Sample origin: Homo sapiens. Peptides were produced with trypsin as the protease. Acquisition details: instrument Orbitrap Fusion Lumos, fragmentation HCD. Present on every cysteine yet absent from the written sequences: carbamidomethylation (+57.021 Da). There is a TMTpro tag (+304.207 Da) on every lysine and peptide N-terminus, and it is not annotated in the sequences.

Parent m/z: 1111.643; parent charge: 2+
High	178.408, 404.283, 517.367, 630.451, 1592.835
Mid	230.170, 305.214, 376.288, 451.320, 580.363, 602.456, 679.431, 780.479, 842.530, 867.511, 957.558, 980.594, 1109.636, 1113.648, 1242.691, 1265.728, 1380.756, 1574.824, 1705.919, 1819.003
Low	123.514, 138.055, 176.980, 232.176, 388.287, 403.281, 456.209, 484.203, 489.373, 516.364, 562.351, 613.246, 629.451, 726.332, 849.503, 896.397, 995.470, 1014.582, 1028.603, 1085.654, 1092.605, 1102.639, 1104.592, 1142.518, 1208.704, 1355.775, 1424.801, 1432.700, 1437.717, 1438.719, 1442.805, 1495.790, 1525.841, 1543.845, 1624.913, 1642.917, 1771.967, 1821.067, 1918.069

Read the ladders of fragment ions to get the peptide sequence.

Neutral precursor mass: 2221.271 Da, from m/z 1111.643 at charge 2+.

From the C-terminus, the y series, with water plus one proton (19.018) as its origin:
y1 451.320: +432.302 = K(+304.21)
y2 580.363: +129.043 = E
y3 679.431: +99.068 = V
y4 780.479: +101.048 = T
y5 867.511: +87.032 = S
y6 980.594: +113.083 = L/I
y7 1109.636: +129.042 = E
y8 1208.704: +99.068 = V
y9 1265.728: +57.024 = G
y10 1380.756: +115.028 = D
y11 1495.790: +115.034 = D
y12 1592.835: +97.045 = P
y13 1705.919: +113.084 = L/I
y14 1819.003: +113.084 = L/I
Difference between MH+ and the last y ion: 403.28 = V with the terminal +304.21

From a start of one proton (1.007), the b ions read from the N-terminal end:
b1 404.283: +403.276 = V with the terminal +304.21
b2 517.367: +113.084 = L/I
b3 630.451: +113.084 = L/I
b5 842.530: +212.079 = a mass that would fit D + P
b6 957.558: +115.028 = D
b7 1014.582: +57.024 = G
b8 1113.648: +99.066 = V
b9 1242.691: +129.043 = E
b10 1355.775: +113.084 = L/I
b11 1442.805: +87.030 = S
b12 1543.845: +101.040 = T
b13 1642.917: +99.072 = V
b14 1771.967: +129.050 = E
MH+ less water exceeds the last b ion by 432.30, corresponding to K(+304.21)

VLLPDDGVELSTVEK, calculated mass 2221.270 Da, is the peptide that was matched. These steps cannot tell L from I.

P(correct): 0.99
Matched peaks: y1 451.320 | y2 580.363 | y3 679.431 | y4 780.479 | y5 867.511 | y6 980.594 | y7 1109.636 | y8 1208.704 | y9 1265.728 | y10 1380.756 | y11 1495.790 | y12 1592.835 | y13 1705.919 | y14 1819.003 | b1 404.283 | b2 517.367 | b3 630.451 | b5 842.530 | b6 957.558 | b7 1014.582 | b8 1113.648 | b9 1242.691 | b10 1355.775 | b11 1442.805 | b12 1543.845 | b13 1642.917 | b14 1771.967 | y2-H2O 562.351 | y5-H2O 849.503 | y7-NH3 1092.605 | y12-H2O 1574.824 | b11-H2O 1424.801 | b12-H2O 1525.841 | b13-H2O 1624.913 | a1 376.288 | a2 489.373 | a3 602.456 | a8 1085.654 | parent-H2O++ 1102.639 | internal-PDDGV 484.203 | internal-PDDGVE 613.246 | tag ion 305.214